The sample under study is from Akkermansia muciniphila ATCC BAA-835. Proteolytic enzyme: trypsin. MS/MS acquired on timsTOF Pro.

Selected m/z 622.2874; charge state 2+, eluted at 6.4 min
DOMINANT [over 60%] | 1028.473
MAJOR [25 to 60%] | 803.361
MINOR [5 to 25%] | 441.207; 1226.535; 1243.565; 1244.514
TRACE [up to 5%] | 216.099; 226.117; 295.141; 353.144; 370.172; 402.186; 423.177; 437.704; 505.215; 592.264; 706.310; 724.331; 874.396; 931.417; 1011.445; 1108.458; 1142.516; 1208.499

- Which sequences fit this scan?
    TNPGAPNSDNTR (confidence 99%)

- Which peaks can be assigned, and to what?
  216.099 b2; 226.117 internal-PGA; 295.141 b3-H2O; 353.144 b4-NH3; 370.172 b4; 402.186 y7²⁺; 437.704 y8²⁺; 441.207 b5; 592.264 y5; 706.310 y6; 803.361 y7; 874.396 y8; 931.417 y9; 1011.445 y10-NH3; 1028.473 y10; 1142.516 y11; 1243.565 parent